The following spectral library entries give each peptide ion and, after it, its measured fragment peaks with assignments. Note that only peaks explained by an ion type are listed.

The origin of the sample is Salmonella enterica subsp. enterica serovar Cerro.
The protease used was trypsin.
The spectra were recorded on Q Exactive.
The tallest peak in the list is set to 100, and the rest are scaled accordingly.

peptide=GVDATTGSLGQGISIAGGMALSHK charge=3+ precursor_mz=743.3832
157.097	35	b(2)
159.076	13	internal TG
173.128	10	internal SL-CO
185.129	9	internal IA
186.088	9	internal GQ
187.072	10	internal DA
201.123	17	internal SL
225.099	16	internal SH
243.109	14	internal GQG
266.160	12	y(2)-H2O
270.109	14	internal DAT-H2O
272.124	67	b(3)
284.172	22	y(2)
288.119	11	internal DAT
315.166	15	a(4)
343.161	15	b(4)
371.202	32	y(3)
416.217	5	a(5)
426.201	10	b(5)-H2O
436.226	10	y(9)^2
444.208	9	b(5)
484.285	15	y(4)
527.245	11	b(6)-H2O
555.326	19	y(5)
713.875	10	y(15)^2
714.376	11	y(15)^2 M+1
800.406	83	y(8)
842.445	10	y(18)^2
842.943	12	y(18)^2 M+1
853.429	9	y(9)-H2O
871.444	91	y(9)
884.459	8	y(19)-NH3^2
892.963	14	y(19)^2
943.490	12	y(20)^2
984.530	26	y(10)
1026.490	8	b(12)-H2O
1053.548	8	y(11)-H2O
1071.559	100	y(11)
1184.652	12	y(12)
1241.664	43	y(13)
1426.749	27	y(15)
Chance of being right: 0.99

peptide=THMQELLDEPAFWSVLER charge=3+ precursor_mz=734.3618
159.092	27	Imm-W
169.097	32	internal PA
175.119	29	y(1)
215.138	3	internal EL-CO
227.102	4	internal EP
229.119	12	internal LD
239.114	27	b(2)
243.133	4	internal EL
245.076	17	internal DE
304.161	11	y(2)
306.159	6	internal FW-CO
316.166	16	internal PAF
334.154	3	internal FW
342.129	7	internal DEP
342.202	4	internal LLD
370.155	19	b(3)
371.192	7	internal QEL
389.149	8	internal MQE
400.220	6	y(3)-NH3
417.245	21	y(3)
498.213	18	b(4)
502.242	8	internal PAFW
516.311	21	y(4)
552.795	12	y(9)^2
603.345	100	y(5)
627.254	46	b(5)
712.343	7	a(6)
722.328	9	b(6)-H2O
740.338	53	b(6)
771.416	3	y(6)-H2O
789.423	97	y(6)
853.418	26	b(7)
936.493	63	y(7)
968.450	37	b(8)
1007.529	38	y(8)
1069.498	7	a(9)
1097.491	47	b(9)
1104.584	55	y(9)
1265.582	7	b(11)
1266.590	10	b(11) M+1
1348.653	7	y(11)
Chance of being right: 0.99

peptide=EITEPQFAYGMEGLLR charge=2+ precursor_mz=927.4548
171.113	5	internal GL
175.119	14	y(1)
198.122	6	internal PQ-CO
213.087	7	internal TE-H2O
215.139	32	a(2)
225.123	10	b(2)-H2O
226.119	35	internal PQ
231.097	13	internal TE
243.133	17	b(2)
326.172	23	b(3)-H2O
344.183	6	b(3)
373.186	13	internal PQF
444.224	10	internal PQFA
455.210	6	b(4)-H2O
458.309	15	y(4)
587.350	5	y(5)
691.348	16	y(12)^2
718.392	6	y(6)
775.413	29	y(7)
938.477	33	y(8)
1009.514	34	y(9)
1156.583	42	y(10)
1284.640	9	y(11)
1381.695	100	y(12)
1611.792	8	y(14)
Chance of being right: 0.99

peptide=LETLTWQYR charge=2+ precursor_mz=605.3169
84.045	8	Imm-E-H2O
86.097	100	Imm-L/I
101.071	9	Imm-Q
102.055	9	Imm-E
112.087	2	Imm-R-NH3
136.076	11	Imm-Y
158.093	2	y(1)-NH3
159.092	6	Imm-W
175.119	16	y(1)
213.087	6	internal ET-H2O
215.139	52	a(2)
231.098	2	internal ET
243.134	26	b(2)
316.188	2	a(3)
326.171	13	b(3)-H2O
338.182	8	y(2)
344.182	6	b(3)
449.211	2	y(3)-NH3
466.239	9	y(3)
652.318	16	y(4)
753.367	30	y(5)
866.449	13	y(6)
967.499	27	y(7)
1096.541	5	y(8)
Chance of being right: 0.99

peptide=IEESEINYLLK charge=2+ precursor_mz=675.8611
102.055	18	Imm-E
129.102	10	y(1)-H2O
130.086	6	y(1)-NH3
136.076	6	Imm-Y
147.113	15	y(1)
199.071	9	internal ES-H2O
215.139	100	a(2)
217.082	8	internal ES
228.134	7	internal IN
231.097	6	internal EE-CO
241.082	7	internal EE-H2O
242.187	3	y(2)-H2O
243.134	62	b(2)
259.093	10	internal EE
260.197	12	y(2)
277.155	3	internal YL
278.113	8	internal NY
328.113	8	internal EES-H2O
346.124	7	internal EES
373.278	12	y(3)
391.198	18	internal INY
441.199	4	b(4)-H2O
444.210	3	internal SEIN
536.343	10	y(4)
650.388	20	y(5)
763.468	19	y(6)
979.544	20	y(8)
1108.588	33	y(9)
Chance of being right: 0.99

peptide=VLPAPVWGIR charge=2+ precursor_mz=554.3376
86.097	100	Imm-L/I
141.102	50	internal PA-CO
159.092	2	Imm-W
169.097	48	internal PA
169.133	21	internal PV-CO
175.119	10	y(1)
185.165	54	a(2)
197.128	15	internal PV
213.159	15	b(2)
282.180	2	internal LPA
345.226	7	y(3)
364.215	50	y(6)^2
383.204	2	internal PVW
399.735	2	y(7)^2
440.227	2	internal PVWG
448.260	7	y(8)^2
514.273	2	y(4)-NH3
531.303	34	y(4)
551.298	2	internal PAPVW
630.373	12	y(5)
727.423	65	y(6)
798.457	8	y(7)
895.513	36	y(8)
Chance of being right: 0.99